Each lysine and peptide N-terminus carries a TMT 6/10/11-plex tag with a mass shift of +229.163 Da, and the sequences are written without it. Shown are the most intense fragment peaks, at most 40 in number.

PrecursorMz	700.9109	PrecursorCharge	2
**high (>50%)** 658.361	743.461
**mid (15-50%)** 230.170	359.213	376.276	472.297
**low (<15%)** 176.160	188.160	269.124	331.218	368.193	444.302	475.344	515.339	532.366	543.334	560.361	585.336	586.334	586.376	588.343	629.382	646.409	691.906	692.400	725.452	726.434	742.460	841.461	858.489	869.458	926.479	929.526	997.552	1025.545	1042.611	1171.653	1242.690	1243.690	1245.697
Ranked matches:
1. ELADPNGVK - 99%
Modified residues: only the fixed ones
Chemical formula: C56[13C]8H107N13[15N]2O19
Calculated mass: 1399.8077 Da
Bonds covered: 8 of 8
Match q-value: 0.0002
Protein: Glutamate--cysteine ligase (Gclc, Q9W3K5)
Location: 82-90
Organism: Drosophila melanogaster
Peak annotations: 658.361 b4; 743.461 y5; 230.170 cleaved tag; 359.213 b1; 376.276 y1; 472.297 b2; 543.334 b3; 532.366 y3; 331.218 a1; 858.489 y6; 444.302 a2; 646.409 y4; 726.434 y5-NH3; 926.479 b7; 929.526 y7; 475.344 y2; 1042.611 y8; 692.400 prec-NH3 2+; 1025.545 b8; 869.458 b6; 515.339 a3; 997.552 a8; 691.906 prec-H2O 2+; 629.382 y4-NH3; 269.124 internal-PNG; 841.461 y6-NH3; 368.193 internal-PNGV

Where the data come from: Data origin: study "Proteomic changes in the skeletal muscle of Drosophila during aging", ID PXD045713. Sample: Drosophila melanogaster. Experimental condition: run type: fraction series; strain: w1118; material: thorax (skeletal muscle), male; mixed conditions: age 1 week and 8 weeks; fraction: 9. Cleaved with trypsin. Which instrument and fragmentation? Orbitrap Fusion and HCD.